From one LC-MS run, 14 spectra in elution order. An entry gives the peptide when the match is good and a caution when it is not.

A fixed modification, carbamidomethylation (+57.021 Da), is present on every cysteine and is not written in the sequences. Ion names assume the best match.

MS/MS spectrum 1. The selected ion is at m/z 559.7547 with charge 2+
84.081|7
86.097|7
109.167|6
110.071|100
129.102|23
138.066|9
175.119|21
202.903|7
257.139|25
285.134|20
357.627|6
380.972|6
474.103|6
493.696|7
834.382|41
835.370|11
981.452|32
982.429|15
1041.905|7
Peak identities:
ion	m/z
y1+ +R	175.119
y6+	834.382
y7+ +F	981.452
b2+ +HF	285.134
a2+	257.139
immonium H	110.071
Top candidate: HFEETYHR, 90%
Calculated monoisotopic mass: 1117.4941 Da | Stretches of unproven order: E3-H7

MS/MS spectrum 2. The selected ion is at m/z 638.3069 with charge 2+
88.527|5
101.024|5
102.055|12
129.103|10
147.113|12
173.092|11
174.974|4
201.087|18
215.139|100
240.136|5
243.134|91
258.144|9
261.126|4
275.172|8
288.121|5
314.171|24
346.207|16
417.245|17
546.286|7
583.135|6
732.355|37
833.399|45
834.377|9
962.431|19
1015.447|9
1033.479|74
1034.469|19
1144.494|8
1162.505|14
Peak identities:
ion	m/z
y1+ +K	147.113
y2+ +Q	275.172
y3+ +A	346.207
y4+ +A	417.245
y5+ +E	546.286
y7+ +GE	732.355
y8+ +T	833.399
y9+ +E	962.431
y10+ +A	1033.479
b2+ +IE	243.134
b3+ +A	314.171
y1-H2O+	129.103
y2-NH3+	258.144
a2+	215.139
int. EA-CO	173.092
int. EA	201.087
int. ETG	288.121
immonium E	102.055
Top candidate: IEAETGEEAAQK, 99%
Calculated monoisotopic mass: 1274.5990 Da | Stretches of unproven order: I1-E2, G6-E7

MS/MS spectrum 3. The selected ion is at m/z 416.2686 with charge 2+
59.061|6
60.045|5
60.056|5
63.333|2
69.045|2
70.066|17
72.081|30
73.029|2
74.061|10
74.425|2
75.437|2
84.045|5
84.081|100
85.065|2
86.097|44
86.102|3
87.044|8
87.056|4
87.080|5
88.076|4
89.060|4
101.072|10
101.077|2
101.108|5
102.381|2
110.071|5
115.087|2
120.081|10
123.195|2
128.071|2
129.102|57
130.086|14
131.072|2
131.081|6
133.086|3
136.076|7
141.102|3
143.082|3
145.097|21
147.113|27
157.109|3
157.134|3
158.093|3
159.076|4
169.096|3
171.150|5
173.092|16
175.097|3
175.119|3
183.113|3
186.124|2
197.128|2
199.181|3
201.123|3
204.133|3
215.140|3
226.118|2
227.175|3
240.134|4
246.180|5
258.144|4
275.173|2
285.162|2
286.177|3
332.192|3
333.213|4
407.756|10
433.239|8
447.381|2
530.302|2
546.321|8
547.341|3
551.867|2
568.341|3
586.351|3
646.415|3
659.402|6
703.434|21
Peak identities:
ion	m/z
y1+ +K	147.113
y2+ +V	246.180
y3+ +S	333.213
y5+ +TL	547.341
y6+ +V	646.415
y7+ +G	703.434
b2+ +KG	186.124
b6+	586.351
y1-H2O+	129.102
y1-NH3+	130.086
y4-NH3++	215.140
b2-NH3+	169.096
b6-H2O+	568.341
a1+	101.108
precursor-NH3++	407.756
int. GVT-H2O	240.134
int. GVT	258.144
immonium S	60.045
immonium V	72.081
immonium T	74.061
immonium K-NH3	84.081
immonium L/I	86.097
Top candidate: KGVTLSVK, 99%
Calculated monoisotopic mass: 830.5226 Da | Stretches of unproven order: T4-L5

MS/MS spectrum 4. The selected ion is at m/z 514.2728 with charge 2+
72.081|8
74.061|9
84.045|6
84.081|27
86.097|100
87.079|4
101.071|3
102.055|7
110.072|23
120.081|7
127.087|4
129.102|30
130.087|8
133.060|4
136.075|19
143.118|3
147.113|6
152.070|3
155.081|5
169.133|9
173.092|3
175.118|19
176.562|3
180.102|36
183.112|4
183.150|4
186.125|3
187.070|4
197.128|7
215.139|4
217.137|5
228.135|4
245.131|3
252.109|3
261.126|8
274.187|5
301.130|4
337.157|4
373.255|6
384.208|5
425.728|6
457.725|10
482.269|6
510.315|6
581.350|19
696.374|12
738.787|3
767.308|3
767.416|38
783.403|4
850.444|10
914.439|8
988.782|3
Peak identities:
ion	m/z
y1+ +R	175.118
y2+ +V	274.187
y3+ +V	373.255
y4+ +H	510.315
y5+ +A	581.350
y6+ +D	696.374
y7+ +A	767.416
y7++	384.208
y8+ +M(ox)	914.439
y8++	457.725
b2+ +IM(ox)	261.126
y8-CH4SO++	425.728
b2-CH4SO+	197.128
precursor-CH4SO++	482.269
int. AD	187.070
immonium V	72.081
immonium L/I	86.097
immonium H	110.072
Top candidate: IM(ox)ADAHVVR, 99%
Calculated monoisotopic mass: 1026.5280 Da | Stretches of unproven order: none

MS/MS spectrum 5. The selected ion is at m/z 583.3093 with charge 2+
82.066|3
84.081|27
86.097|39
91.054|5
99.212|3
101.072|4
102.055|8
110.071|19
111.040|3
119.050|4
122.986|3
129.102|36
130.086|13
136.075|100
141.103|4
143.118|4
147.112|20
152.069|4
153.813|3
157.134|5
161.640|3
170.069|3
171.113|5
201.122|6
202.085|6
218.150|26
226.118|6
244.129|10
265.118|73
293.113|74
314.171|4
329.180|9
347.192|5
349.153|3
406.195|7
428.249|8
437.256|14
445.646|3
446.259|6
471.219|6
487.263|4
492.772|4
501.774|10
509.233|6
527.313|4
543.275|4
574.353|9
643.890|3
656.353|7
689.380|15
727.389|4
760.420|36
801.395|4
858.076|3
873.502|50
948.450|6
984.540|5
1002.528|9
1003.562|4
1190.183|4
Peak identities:
ion	m/z
y1+ +K	147.112
y2+ +A	218.150
y3+ +E	347.192
y4+ +V	446.259
y5+ +K	574.353
y6+ +D	689.380
y7+ +A	760.420
y8+ +L	873.502
y8++	437.256
y9++ +E	501.774
b2+ +YE	293.113
b3+ +L	406.195
y1-H2O+	129.102
y1-NH3+	130.086
y2-NH3+	201.122
y3-H2O+	329.180
y4-H2O+	428.249
y9-H2O+	984.540
y9-H2O++	492.772
a2+	265.118
int. DK	244.129
int. ELA	314.171
immonium K-NH3	84.081
immonium L/I	86.097
immonium E	102.055
immonium Y	136.075
Top candidate: YELADKVEAK, 99%
Calculated monoisotopic mass: 1164.6027 Da | Stretches of unproven order: none

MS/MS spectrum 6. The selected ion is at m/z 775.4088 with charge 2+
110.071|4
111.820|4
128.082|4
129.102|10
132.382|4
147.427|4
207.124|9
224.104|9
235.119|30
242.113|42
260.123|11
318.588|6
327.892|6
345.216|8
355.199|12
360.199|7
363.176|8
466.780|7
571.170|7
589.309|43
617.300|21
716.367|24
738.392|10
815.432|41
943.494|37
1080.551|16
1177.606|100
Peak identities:
ion	m/z
y4+	360.199
y7+ +GAE	617.300
y8+ +V	716.367
y9+ +V	815.432
y10+ +Q	943.494
y11+ +H	1080.551
y12+ +P	1177.606
y12++	589.309
b3+ +GTT	260.123
b3-H2O+	242.113
b4-H2O+	355.199
int. PH-CO	207.124
int. PH	235.119
int. PHQ	363.176
immonium H	110.071
Top candidate: GTTIPHQVVGAEGAGR, 99%
Calculated monoisotopic mass: 1548.8009 Da | Stretches of unproven order: G1-T3, G10-E12, G13-R16

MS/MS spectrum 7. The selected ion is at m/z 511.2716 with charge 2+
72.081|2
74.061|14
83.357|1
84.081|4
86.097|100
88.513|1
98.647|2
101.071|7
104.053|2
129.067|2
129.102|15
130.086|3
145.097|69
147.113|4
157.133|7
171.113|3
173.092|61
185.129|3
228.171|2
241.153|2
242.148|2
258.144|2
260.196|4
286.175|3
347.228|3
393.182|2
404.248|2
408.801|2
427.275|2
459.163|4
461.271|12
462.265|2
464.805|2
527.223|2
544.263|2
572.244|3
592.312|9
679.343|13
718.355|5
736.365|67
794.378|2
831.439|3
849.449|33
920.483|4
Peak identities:
ion	m/z
y1+ +K	147.113
y2+ +L	260.196
y3+ +S	347.228
y4+ +G	404.248
y5+ +G	461.271
y6+ +M	592.312
y7+ +S	679.343
y8+ +G	736.365
y9+ +I	849.449
y10+ +A	920.483
b2+ +TA	173.092
b3+ +I	286.175
y1-H2O+	129.102
y1-NH3+	130.086
y8-H2O+	718.355
y9-H2O+	831.439
a1+	74.061
a2+	145.097
int. AI-CO	157.133
int. IG	171.113
int. AI	185.129
int. AIG	242.148
int. IGS	258.144
immonium K-NH3	84.081
immonium L/I	86.097
immonium M	104.053
Top candidate: TAIGSMGGSLK, 99%
Calculated monoisotopic mass: 1020.5274 Da | Stretches of unproven order: none

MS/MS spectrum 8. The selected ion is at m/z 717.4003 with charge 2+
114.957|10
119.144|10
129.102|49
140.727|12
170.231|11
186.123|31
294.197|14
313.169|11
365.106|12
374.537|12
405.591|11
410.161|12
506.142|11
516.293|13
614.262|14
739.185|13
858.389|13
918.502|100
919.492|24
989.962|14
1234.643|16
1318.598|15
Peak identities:
ion	m/z
y8+	918.502
y11+ +MGK	1234.643
b5+	516.293
b3-H2O+	313.169
Top candidate: KAMGKPLAGLEYR, 60%

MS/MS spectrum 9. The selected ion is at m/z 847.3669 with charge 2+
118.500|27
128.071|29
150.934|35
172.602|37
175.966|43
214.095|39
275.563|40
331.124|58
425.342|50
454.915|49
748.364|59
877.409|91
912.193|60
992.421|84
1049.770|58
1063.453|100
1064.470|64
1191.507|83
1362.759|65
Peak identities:
ion	m/z
y6+	748.364
y7+ +E	877.409
y8+ +D	992.421
y9+ +A	1063.453
y10+ +Q	1191.507
int. SNE	331.124
Top candidate: TASNEQADEACGWVR, 90%
Calculated monoisotopic mass: 1692.7162 Da | Stretches of unproven order: T1-E5, A10-R15

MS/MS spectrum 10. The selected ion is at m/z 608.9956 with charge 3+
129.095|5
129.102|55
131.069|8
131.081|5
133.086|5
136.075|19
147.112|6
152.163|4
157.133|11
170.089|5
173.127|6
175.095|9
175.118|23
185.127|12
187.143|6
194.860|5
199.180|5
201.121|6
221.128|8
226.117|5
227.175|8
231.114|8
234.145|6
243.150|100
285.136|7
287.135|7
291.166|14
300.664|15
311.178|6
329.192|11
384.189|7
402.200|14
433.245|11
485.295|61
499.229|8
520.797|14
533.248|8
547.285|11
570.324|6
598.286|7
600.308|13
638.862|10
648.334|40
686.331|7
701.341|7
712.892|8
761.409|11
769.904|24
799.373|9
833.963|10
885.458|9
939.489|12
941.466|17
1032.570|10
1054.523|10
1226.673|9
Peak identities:
ion	m/z
y1+ +R	175.118
y4+ +PGR	485.295
y4++	243.150
y5++ +D	300.664
y9++	520.797
y10++ +V	570.324
y11++ +H	638.862
y13++ +DF	769.904
y14++ +K	833.963
b4+	402.200
b6+ +FH	686.331
y13-NH3++	761.409
b4-H2O+	384.189
a2+	131.081
int. IL-CO	199.180
int. IL	227.175
int. FH	285.136
int. DFHV	499.229
Top candidate: ASKDFHVVILDDPGRR, 99%
Calculated monoisotopic mass: 1823.9642 Da | Stretches of unproven order: A1-S2, V8-D11, P13-R15

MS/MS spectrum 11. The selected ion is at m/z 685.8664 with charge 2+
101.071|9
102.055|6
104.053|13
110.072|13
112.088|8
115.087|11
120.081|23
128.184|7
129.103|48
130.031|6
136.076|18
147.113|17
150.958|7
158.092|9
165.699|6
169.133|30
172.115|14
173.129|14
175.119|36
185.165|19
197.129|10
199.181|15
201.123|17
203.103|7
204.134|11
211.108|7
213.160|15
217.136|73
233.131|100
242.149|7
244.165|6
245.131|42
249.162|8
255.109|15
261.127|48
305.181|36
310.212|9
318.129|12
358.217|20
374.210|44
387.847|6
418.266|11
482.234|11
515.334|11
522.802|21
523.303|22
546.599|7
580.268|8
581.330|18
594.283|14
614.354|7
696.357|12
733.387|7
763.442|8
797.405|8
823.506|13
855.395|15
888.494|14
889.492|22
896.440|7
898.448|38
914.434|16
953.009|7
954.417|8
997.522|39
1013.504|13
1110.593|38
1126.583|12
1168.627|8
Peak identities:
ion	m/z
y1+ +K	147.113
y2+ +G	204.134
y3+ +T	305.181
y4+ +I	418.266
y5+ +Y	581.330
y6+ +D	696.357
y7+ +T	797.405
y8+ +T	898.448
y9+ +V	997.522
b2+ +M(ox)I	261.127
b3+ +L	374.210
y1-H2O+	129.103
b2-CH4SO+	197.129
b3-CH4SO+	310.212
a2+	233.131
int. TTD	318.129
immonium M	104.053
immonium Y	136.076
Top candidate: M(ox)ILVTTDYITGK, 99%
Calculated monoisotopic mass: 1369.7163 Da | Stretches of unproven order: M1-I2

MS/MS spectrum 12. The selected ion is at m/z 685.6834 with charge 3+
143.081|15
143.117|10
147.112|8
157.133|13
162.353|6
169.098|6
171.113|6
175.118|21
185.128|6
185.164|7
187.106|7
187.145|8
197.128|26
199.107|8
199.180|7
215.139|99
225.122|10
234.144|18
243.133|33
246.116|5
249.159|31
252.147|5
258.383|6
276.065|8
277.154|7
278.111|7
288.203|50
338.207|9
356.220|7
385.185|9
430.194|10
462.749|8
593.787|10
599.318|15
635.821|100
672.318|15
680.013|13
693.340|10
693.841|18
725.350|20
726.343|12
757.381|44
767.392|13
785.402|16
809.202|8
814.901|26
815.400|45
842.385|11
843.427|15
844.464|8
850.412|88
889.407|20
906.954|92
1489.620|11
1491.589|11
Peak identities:
ion	m/z
y1+ +R	175.118
y2+ +I	288.203
y9++	635.821
y10++ +D	693.340
y11++ +K	757.381
y12++ +D	814.901
y13++ +A	850.412
y14++ +L	906.954
b2+ +EI	243.133
b3+ +L	356.220
b7+	785.402
b2-H2O+	225.122
b3-H2O+	338.207
b7-H2O+	767.392
a2+	215.139
precursor-NH3+++	680.013
int. LA-CO	157.133
int. LA	185.128
int. IY-CO	249.159
int. IY	277.154
int. YN	278.111
int. ADKD	430.194
y12++ M+1	815.400
Top candidate: EILADKDFREIYNCIR, 99%
Calculated monoisotopic mass: 2054.0255 Da | Stretches of unproven order: E1-I2, F8-C14

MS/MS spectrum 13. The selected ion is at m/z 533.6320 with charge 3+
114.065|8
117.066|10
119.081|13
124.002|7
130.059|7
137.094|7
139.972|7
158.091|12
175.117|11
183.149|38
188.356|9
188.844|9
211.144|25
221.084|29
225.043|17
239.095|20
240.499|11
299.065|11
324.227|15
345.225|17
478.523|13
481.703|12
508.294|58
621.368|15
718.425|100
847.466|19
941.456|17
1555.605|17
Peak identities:
ion	m/z
y1+ +R	175.117
y3+ +GL	345.225
y4+ +Y	508.294
y5+ +I	621.368
y6+ +P	718.425
y7+ +E	847.466
y1-NH3+	158.091
int. PI-CO	183.149
int. PI	211.144
int. PIL	324.227
Top candidate: EADPILLEPIYGLR, 90%
Calculated monoisotopic mass: 1597.8716 Da | Stretches of unproven order: E1-L7, G12-L13

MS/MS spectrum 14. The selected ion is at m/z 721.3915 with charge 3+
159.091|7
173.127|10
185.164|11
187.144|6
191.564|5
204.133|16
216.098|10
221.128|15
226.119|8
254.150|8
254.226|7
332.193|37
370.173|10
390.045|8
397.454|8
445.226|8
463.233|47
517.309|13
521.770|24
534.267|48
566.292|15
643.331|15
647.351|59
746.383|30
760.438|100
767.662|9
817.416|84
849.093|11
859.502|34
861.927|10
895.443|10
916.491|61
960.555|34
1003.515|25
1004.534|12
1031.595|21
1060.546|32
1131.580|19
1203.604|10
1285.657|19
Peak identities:
ion	m/z
y2+ +GK	204.133
y4+ +GA	332.193
y5+ +M	463.233
y6+ +A	534.267
y7+ +L	647.351
y8+ +I	760.438
y9+ +V	859.502
y10+ +T	960.555
y11+ +A	1031.595
b5+	517.309
b8+ +GGD	746.383
b9+ +A	817.416
b10+ +V	916.491
b11+ +S	1003.515
b12+ +G	1060.546
b13+ +A	1131.580
b13++	566.292
b12-H2O++	521.770
b15-H2O+	1285.657
b15-H2O++	643.331
int. SGA	216.098
Top candidate: KGIFAGGDAVSGAATVILAMGAGK, 99%
Calculated monoisotopic mass: 2161.1565 Da | Stretches of unproven order: K1-A5, G6-D8, G21-A22, G23-K24

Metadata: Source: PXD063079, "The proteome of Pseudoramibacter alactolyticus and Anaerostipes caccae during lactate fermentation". Species in the dataset: Anaerostipes caccae and Pseudoramibacter alactolyticus. Experimental condition: material: cells; time: mid-exponential phase. The peptides come from proteins digested with trypsin. These are HCD spectra acquired on Q Exactive.